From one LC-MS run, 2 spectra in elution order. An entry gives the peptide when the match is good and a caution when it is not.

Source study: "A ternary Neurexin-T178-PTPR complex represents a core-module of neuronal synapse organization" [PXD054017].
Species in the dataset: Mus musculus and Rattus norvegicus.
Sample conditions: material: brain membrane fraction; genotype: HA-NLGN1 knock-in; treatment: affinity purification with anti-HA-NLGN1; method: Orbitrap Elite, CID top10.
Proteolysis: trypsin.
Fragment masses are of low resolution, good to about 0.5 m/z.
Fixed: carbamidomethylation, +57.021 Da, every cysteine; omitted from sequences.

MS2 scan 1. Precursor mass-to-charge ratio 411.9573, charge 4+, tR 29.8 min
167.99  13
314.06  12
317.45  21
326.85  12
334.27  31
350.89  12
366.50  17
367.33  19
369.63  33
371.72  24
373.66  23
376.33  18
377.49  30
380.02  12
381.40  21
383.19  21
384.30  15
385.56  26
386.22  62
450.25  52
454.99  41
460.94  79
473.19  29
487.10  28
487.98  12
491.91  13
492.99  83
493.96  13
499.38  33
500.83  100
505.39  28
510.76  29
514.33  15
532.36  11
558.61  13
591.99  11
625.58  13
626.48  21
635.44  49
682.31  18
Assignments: none made
Likeliest peptide: no reliable match

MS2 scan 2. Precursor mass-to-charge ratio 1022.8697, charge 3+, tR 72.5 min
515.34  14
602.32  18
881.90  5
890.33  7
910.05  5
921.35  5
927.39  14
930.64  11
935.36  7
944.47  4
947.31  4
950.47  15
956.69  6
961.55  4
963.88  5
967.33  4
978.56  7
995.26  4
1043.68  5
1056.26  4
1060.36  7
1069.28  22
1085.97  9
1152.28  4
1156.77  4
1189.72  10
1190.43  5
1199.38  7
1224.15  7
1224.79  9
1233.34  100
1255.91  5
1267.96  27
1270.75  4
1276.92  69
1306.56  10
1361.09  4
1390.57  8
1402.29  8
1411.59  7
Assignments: none made
Likeliest peptide: no confident match